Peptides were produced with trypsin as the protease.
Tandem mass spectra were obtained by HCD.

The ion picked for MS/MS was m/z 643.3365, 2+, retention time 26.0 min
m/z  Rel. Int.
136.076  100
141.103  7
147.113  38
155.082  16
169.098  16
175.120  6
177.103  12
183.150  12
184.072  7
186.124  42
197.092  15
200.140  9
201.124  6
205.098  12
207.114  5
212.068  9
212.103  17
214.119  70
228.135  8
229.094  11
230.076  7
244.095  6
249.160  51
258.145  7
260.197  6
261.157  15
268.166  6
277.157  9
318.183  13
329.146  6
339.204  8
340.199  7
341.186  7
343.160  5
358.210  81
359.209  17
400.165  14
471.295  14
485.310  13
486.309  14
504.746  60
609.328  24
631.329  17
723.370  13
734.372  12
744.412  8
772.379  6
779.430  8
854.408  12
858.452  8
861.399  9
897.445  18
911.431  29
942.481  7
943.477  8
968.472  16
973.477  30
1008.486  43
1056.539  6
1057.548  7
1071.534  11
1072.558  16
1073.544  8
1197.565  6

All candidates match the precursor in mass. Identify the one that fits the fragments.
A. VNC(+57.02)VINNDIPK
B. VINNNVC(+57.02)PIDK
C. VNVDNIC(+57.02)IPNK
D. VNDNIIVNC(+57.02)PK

It's C: VNVDNIC(+57.02)IPNK.

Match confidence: 0.99
Fragment ions: y1 (147.113) | y2 (261.157) | y3 (358.210) | y4 (471.295) | y5 (631.329) | y6 (744.412) | y7 (858.452) | y8 (973.477) | y9 (1072.558) | b2 (214.119) | y3-18 (340.199) | y3-17 (341.186) | b2-17 (197.092) | b8-17 (911.431) | b9-17 (1008.486) | a2 (186.124) | int(NVD) (329.146) | int(DNI) (343.160)